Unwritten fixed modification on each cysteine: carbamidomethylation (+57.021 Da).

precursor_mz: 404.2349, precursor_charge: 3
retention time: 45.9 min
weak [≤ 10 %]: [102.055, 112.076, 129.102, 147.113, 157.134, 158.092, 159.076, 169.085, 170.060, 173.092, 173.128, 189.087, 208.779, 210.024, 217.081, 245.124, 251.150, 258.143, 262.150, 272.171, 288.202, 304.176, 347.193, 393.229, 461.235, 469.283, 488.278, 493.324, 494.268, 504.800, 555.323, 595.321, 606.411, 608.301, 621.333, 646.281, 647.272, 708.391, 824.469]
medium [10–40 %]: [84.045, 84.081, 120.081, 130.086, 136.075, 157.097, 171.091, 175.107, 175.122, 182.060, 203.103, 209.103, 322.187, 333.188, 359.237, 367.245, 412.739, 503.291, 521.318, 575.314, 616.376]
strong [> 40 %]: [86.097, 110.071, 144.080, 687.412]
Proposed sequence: TTALHALVAASR 0.99
Calculated mass: 1209.6830 Da
Precursor error: -0.1 ppm
Share of listed intensity explained: 48%
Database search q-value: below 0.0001
Protein: DUF4439 domain-containing protein (RAM_32520, A0A9R0P2J6)
Residues: 277-288
Species: Amycolatopsis mediterranei
Observed mass: 1209.683 Da
Residues the ladder does not order: V8-A9, S11-R12
Assigned peaks: 86.097 is Imm-L/I; 110.071 is Imm-H; 158.092 is y1-NH3; 159.076 is internal-AS; 173.092 is internal-TA; 175.107 is a2; 203.103 is b2; 209.103 is internal-HA; 245.124 is y2-NH3; 251.150 is internal-LH; 262.150 is y2; 322.187 is internal-ALH; 333.188 is y3; 412.739 is y8 2+; 469.283 is y9 2+; 503.291 is y5; 504.800 is y10 2+; 555.323 is y11 2+; 595.321 is b6; 616.376 is y6; 687.412 is y7; 824.469 is y8

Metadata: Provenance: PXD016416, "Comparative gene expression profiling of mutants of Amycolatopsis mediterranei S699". The biological material was derived from Amycolatopsis mediterranei S699. Experimental condition: material: cells. The sample was digested using trypsin. The measurements were made on Q Exactive.